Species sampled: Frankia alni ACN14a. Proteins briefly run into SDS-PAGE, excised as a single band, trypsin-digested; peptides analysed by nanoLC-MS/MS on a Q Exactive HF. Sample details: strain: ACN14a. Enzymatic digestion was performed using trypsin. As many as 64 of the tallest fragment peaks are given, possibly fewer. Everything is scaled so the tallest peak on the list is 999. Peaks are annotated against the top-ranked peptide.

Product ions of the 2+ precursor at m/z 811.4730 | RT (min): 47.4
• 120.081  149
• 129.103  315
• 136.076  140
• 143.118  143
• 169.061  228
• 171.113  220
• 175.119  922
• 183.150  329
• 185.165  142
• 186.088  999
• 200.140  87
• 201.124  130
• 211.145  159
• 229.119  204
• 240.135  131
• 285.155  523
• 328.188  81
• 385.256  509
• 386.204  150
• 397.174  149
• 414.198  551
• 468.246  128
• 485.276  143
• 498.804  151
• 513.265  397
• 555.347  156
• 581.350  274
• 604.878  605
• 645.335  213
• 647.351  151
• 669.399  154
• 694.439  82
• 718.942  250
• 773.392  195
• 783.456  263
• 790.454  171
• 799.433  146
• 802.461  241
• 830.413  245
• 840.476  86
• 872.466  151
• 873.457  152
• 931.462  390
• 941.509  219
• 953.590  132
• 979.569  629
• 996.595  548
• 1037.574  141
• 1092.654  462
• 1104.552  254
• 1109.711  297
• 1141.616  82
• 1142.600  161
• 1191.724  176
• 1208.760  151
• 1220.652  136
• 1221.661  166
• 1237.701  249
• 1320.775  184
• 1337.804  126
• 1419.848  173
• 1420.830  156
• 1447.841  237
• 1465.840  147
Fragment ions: 143.12 = internal IG-CO; 169.06 = b2-NH3; 171.11 = internal IG; 175.12 = y1; 183.15 = internal PL-CO; 186.09 = b2; 201.12 = internal VE-CO; 211.15 = internal PL; 229.12 = internal VE; 285.16 = b3; 328.19 = internal VEV; 385.26 = y3; 386.20 = a4; 397.17 = b4-NH3; 414.20 = b4; 485.28 = a5; 498.80 = y9²⁺; 513.27 = b5; 555.35 = y10²⁺; 581.35 = y5-NH3; 604.88 = y11²⁺; 669.40 = y12²⁺; 694.44 = y6-NH3; 718.94 = y13²⁺; 802.46 = precursor-H2O²⁺; 979.57 = y9-NH3; 996.60 = y9; 1092.65 = y10-NH3; 1191.72 = y11-NH3; 1208.76 = y11; 1220.65 = b12-NH3; 1221.66 = b12-NH3+i; 1237.70 = b12; 1320.78 = y12-NH3; 1337.80 = y12; 1419.85 = y13-NH3; 1447.84 = b14
Possible peptides: {"GQVEVIGEVIGRPLR": "very strong"}
Modifications: none | Theoretical neutral mass: 1620.9311 Da | Explained intensity: 69% | From protein: Hydroxylase (FRAAL4824, Q0RGC3) | Protein positions: 193-207 | Species: Frankia alni | Precursor neutral mass: 1620.931 Da | Residues the ladder does not order: G1-Q2, G7-R12, P13-L14